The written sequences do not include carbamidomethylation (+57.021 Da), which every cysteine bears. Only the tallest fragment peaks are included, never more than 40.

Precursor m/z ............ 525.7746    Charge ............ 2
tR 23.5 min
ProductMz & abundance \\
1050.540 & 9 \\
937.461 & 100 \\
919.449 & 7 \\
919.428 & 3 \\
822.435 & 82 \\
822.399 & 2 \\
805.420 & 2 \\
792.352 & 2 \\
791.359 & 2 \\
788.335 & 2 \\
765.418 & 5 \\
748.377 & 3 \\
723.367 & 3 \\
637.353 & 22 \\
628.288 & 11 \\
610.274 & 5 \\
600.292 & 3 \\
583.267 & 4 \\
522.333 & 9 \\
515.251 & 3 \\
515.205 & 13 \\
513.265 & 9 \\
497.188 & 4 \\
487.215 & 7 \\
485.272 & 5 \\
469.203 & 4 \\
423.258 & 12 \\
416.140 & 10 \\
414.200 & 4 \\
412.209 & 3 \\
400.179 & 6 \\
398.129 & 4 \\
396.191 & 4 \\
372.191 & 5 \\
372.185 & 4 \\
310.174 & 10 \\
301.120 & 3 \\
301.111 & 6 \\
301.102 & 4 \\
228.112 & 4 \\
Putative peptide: IDGQDVIYK
Confidence: 99%
Next best: none found
Modified residues: none
Molecular formula: C47H75N11O16
Calculated monoisotopic mass: 1049.5393 Da
Precursor error: -4.4 ppm
Explained intensity: 75%
Cleavages seen: 7 of 8
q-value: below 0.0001
Protein match: Dihydrolipoyllysine-residue succinyltransferase component of 2-oxoglutarate dehydrogenase complex (sucB, A0A0H3C529)
Protein positions: 253-261
Protein's organism: Caulobacter vibrioides
Precursor neutral mass: 1049.535 Da
Specificity: one end was not made by the enzyme
Assigned peaks: 310.174: y(2); 396.191: b(4)-H2O; 414.200: b(4); 416.140: int. DGQD; 423.258: y(3); 522.333: y(4); 610.274: b(6)-H2O; 628.288: b(6); 637.353: y(5); 723.367: b(7)-H2O; 748.377: y(6)-NH3; 765.418: y(6); 805.420: y(7)-NH3; 822.435: y(7); 919.449: y(8)-H2O; 937.461: y(8); 1050.540: p

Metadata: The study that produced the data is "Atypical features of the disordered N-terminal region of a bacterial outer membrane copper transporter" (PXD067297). Sample origin: Caulobacter vibrioides NA1000. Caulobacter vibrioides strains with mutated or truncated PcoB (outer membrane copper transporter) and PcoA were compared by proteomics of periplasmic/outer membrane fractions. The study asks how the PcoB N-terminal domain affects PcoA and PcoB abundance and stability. Conditions of this sample: strain: NA1000; medium: PYE. Proteins were proteolysed with trypsin. Acquisition was done on timsTOF Pro.